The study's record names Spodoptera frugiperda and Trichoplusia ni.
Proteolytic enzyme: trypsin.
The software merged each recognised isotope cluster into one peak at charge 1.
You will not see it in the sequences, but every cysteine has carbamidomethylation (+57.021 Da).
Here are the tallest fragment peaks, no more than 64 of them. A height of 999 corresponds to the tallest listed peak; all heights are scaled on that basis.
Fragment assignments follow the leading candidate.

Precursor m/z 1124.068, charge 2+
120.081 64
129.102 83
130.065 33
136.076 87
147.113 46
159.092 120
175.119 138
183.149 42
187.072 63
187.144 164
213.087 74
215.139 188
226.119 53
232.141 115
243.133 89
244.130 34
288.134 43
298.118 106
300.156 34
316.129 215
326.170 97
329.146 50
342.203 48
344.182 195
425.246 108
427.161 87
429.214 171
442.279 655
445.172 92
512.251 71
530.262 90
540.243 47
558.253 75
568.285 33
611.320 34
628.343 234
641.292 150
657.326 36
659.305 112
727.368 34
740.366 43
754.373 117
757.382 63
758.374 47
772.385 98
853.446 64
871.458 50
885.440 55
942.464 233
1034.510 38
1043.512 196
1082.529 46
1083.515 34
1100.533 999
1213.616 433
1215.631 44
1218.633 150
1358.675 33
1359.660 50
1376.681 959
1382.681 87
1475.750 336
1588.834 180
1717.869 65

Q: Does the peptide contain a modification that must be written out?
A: No reportable modification.

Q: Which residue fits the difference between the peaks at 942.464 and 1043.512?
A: The step is 101.048; threonine (T) has residue mass 101.048 and matches it.

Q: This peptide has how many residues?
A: Residues: 20.

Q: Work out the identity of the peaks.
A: Imm-Y = 136.076; Imm-W = 159.092; y1 = 175.119; internal EG = 187.072; a2 = 187.144; b2 = 215.139; y2 = 232.141; internal LE = 243.133; internal EW-28 = 288.134; internal EW-18 = 298.118; internal EW = 316.129; b3-18 = 326.170; internal ELV = 342.203; b3 = 344.182; y4-17 = 425.246; internal EWE-18 = 427.161; internal LEW = 429.214; y4 = 442.279; internal EWE = 445.172; b4-18 = 512.251; b4 = 530.262; internal LEWE = 558.253; y6-17 = 611.320; y6 = 628.343; b5-18 = 641.292; b5 = 659.305; b6-18 = 754.373; y7 = 757.382; b6 = 772.385; b7-18 = 853.446; b7 = 871.458; y8 = 885.440; y9 = 942.464; b8 = 1034.510; y10 = 1043.512; y11-18 = 1082.529; y11-17 = 1083.515; y11 = 1100.533; y12 = 1213.616; y13-18 = 1358.675; y13-17 = 1359.660; y13 = 1376.681; y14 = 1475.750; y15 = 1588.834; y16 = 1717.869

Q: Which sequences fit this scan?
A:
* TLEWELVYLGTGQEGEPLGR, 0.99

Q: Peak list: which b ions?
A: b2, b3, b4, b5, b6, b7 and b8.

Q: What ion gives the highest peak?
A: The identity of the m/z 1100.533 peak is y11: the last 11 residues (GTGQEGEPLGR), charge 1+.

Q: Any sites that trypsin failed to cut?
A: No site was missed.